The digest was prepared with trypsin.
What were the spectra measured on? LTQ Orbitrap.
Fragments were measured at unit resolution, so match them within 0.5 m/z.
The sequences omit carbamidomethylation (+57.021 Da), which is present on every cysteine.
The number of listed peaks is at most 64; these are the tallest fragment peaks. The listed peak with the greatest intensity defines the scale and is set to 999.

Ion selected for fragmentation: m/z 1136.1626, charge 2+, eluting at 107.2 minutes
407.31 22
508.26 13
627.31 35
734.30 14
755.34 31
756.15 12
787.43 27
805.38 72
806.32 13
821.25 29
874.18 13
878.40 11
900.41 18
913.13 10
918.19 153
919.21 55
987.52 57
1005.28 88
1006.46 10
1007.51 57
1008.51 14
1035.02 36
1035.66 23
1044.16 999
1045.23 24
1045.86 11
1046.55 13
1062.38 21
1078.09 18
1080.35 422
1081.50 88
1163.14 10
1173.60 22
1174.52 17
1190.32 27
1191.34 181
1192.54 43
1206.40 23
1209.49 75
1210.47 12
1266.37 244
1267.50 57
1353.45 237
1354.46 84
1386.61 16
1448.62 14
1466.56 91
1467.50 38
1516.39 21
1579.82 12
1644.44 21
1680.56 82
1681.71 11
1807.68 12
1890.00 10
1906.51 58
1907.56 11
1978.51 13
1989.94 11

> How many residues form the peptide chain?
It has 21 residues.

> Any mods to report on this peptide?
Yes. The peptide carries the following: a heavy SILAC label on R21.

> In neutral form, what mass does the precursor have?
Using (m/z − 1.00728) × 2, the mass is 2270.311 Da.

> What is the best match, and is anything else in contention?
LAPPLVTLLSGEPEVQYVALR[Label:13C(6)] [0.99]

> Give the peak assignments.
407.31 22 n/a
508.26 13 n/a
627.31 35 y5
734.30 14 n/a
755.34 31 y6
756.15 12 y6 M+1
787.43 27 b8-H2O
805.38 72 b8
806.32 13 b8 M+1
821.25 29 n/a
874.18 13 n/a
878.40 11 n/a
900.41 18 n/a
913.13 10 n/a
918.19 153 b9
919.21 55 b9 M+1
987.52 57 b10-H2O
1005.28 88 b10
1006.46 10 b10 M+1
1007.51 57 n/a
1008.51 14 n/a
1035.02 36 y19-H2O^2+
1035.66 23 n/a
1044.16 999 y19^2+
1045.23 24 n/a
1045.86 11 n/a
1046.55 13 n/a
1062.38 21 n/a
1078.09 18 n/a
1080.35 422 y9
1081.50 88 y9 M+1
1163.14 10 n/a
1173.60 22 b12-H2O
1174.52 17 b12-H2O M+1
1190.32 27 n/a
1191.34 181 b12 or y10-H2O
1192.54 43 n/a
1206.40 23 n/a
1209.49 75 y10
1210.47 12 y10 M+1
1266.37 244 y11
1267.50 57 y11 M+1
1353.45 237 y12
1354.46 84 y12 M+1
1386.61 16 n/a
1448.62 14 n/a
1466.56 91 y13
1467.50 38 y13 M+1
1516.39 21 b15
1579.82 12 n/a
1644.44 21 b16
1680.56 82 y15
1681.71 11 y15 M+1
1807.68 12 n/a
1890.00 10 n/a
1906.51 58 n/a
1907.56 11 n/a
1978.51 13 n/a
1989.94 11 n/a